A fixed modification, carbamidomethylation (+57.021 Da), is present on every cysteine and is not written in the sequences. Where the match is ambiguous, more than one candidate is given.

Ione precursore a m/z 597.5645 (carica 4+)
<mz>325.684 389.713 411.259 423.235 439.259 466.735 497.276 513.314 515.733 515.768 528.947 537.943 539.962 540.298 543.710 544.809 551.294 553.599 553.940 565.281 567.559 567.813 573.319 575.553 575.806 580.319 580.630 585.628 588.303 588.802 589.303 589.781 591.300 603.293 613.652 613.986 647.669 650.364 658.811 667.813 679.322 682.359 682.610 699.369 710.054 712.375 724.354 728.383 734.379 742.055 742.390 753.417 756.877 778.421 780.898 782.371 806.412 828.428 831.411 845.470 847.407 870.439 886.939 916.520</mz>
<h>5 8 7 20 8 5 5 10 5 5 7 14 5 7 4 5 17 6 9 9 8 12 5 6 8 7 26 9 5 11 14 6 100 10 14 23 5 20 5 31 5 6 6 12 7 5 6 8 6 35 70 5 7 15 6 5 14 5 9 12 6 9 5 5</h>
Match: SVSPRSGSVVVVDVSGGSM[+15.9949]APRQL
Assignment confidence: low, 60%
Other contenders: none of these (low, 40%)
Neutral mass: 2386.229 Da
Fragment matches: 513.314 y4; 466.735 y9 2+; 734.379 y22 3+; 575.806 y23 4+; 728.383 b15 2+

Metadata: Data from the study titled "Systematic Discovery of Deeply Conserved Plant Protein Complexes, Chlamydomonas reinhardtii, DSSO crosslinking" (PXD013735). The sample was prepared from Chlamydomonas reinhardtii. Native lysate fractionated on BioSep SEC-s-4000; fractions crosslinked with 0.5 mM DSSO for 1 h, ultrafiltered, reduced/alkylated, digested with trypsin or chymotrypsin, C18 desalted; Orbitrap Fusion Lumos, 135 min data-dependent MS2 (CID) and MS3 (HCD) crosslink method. Sample details: run type: fraction series; strain: UTEX 90; material: whole-cell native extract; treatment: DSSO crosslinking (0.5 mM, 1 hour); extract: size exclusion chromatography fraction of native extract; fraction: SEC fraction 14. Digest: chymotrypsin. Setup: Orbitrap Fusion Lumos, CID.